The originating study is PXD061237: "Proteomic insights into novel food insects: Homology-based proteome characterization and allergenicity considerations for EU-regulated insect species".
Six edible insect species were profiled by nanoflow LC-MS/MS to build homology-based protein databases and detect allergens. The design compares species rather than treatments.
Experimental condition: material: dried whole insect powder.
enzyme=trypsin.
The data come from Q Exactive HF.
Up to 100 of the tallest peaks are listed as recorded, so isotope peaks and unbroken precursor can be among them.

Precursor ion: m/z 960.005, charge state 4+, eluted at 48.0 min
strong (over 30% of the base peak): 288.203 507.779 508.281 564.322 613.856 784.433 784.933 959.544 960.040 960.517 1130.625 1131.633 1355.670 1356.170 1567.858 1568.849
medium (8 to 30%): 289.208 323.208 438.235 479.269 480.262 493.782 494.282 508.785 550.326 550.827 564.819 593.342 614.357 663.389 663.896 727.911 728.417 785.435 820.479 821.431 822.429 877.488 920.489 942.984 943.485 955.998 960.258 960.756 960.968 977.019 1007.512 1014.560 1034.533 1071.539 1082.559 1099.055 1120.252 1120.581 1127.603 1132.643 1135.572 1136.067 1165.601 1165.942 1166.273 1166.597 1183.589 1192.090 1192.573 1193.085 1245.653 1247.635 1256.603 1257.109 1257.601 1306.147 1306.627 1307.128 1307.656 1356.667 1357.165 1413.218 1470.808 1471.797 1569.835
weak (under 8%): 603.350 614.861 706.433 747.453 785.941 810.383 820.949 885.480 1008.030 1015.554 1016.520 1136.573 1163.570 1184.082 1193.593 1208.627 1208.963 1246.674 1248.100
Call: TLQHLINH[+57.0215]IVVEGEEDEQQPPKDPLVSMVTDLR, probability 0.90
Modifications: carbamidomethylation on H8
Chemical formula: C166H270N46O56S
Calculated monoisotopic mass: 3835.9415 Da
Share of listed intensity explained: 68%
Bond coverage: 24 of 32
Protein: Vitellogenin B (A0A4Y5R7W2)
Peaks accounted for:
ion	m/z
b8++	507.779
y2	288.203
y14++	784.433
y14	1567.858
y10	1130.625
y14++ isotope	784.933
b8++ isotope	508.281
b9++	564.322
y24++ isotope	1356.170
b10++	613.856
y14 isotope	1568.849
y10 isotope	1131.633
y24++	1355.670
b10++ isotope	614.357
y14++ 2nd isotope	785.435
b9++ isotope	564.819
y7	821.431
y24++ 2nd isotope	1356.667
y23++	1306.147
y22++ isotope	1257.109
y22++ 2nd isotope	1257.601
b11++	663.389
b12++	727.911
y24++ 3rd isotope	1357.165
y11	1245.653
y22++	1256.603
y13	1470.808
y21++	1192.090
int(PPK)	323.208
b5	593.342
y10 2nd isotope	1132.643
b12++ isotope	728.417
b19++	1135.572
b8	1014.560
b4	480.262
y30+++ isotope	1165.942
b8++ 2nd isotope	508.785
b7	820.479
b11++ isotope	663.896
y30+++ 2nd isotope	1166.273
y7 isotope	822.429
b16++	942.984
b17++	1007.512
y8	920.489
y30+++ 3rd isotope	1166.597
b16++ isotope	943.485
b19++ isotope	1136.067
y18++	1034.533
y30+++	1165.601
b18++	1071.539
y2 isotope	289.208
y21-NH3++	1183.589
y17++	977.019
y19++	1099.055
b15++	885.480
y22-NH3++	1248.100
b19++ 2nd isotope	1136.573
b6	706.433
b10++ 2nd isotope	614.861
y14++ 3rd isotope	785.941
b14++	820.949
y20++	1163.570
y5	603.350
y21-NH3++ isotope	1184.082